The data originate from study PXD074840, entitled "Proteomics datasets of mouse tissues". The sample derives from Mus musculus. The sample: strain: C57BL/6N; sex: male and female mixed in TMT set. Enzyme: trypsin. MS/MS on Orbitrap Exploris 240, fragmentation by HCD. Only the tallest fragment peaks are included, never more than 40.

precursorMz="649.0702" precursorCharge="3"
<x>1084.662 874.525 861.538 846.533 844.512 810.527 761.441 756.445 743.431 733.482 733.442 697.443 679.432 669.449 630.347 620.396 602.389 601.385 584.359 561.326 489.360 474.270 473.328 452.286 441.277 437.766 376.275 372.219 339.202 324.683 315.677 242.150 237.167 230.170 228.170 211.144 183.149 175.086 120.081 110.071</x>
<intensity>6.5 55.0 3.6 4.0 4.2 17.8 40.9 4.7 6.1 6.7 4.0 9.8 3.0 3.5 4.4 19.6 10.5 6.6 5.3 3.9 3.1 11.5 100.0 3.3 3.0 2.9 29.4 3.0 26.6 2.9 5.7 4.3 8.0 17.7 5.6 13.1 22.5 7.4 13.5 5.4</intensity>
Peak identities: 376.275: y1, 473.328: y2, 237.167: y2²⁺, 620.396: y3, 733.482: y4, 861.538: y5, 561.326: b3, 761.441: b5, 874.525: b6, 1084.662: b8, 602.389: y3-H2O, 844.512: y5-NH3, 584.359: b4-CH4SO, 630.347: b4-H2O, 697.443: b5-CH4SO, 743.431: b5-H2O, 810.527: b6-CH4SO, 733.442: a5, 846.533: a6, 183.149: internal-LP-CO, 211.144: internal-LP, 242.150: internal-IQ, 339.202: internal-PIQ, 452.286: internal-LPIQ, 120.081: imm F, 230.170: cleaved tag
Call: [TMT6plex]-LM[Oxidation]ASLLPIQLFPK[TMT6plex]
Confidence: almost certain, 99%
Modified residues: a TMT 6/10/11-plex tag on the N-terminus, oxidation on M2 and a TMT 6/10/11-plex tag on K13 | Chemical formula: C87[13C]8H159N17[15N]2O21S | Theoretical neutral mass: 1944.1888 Da | Intensity explained: 87% | Bonds covered: 8 of 12 | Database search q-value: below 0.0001 | Protein's organism: Mus musculus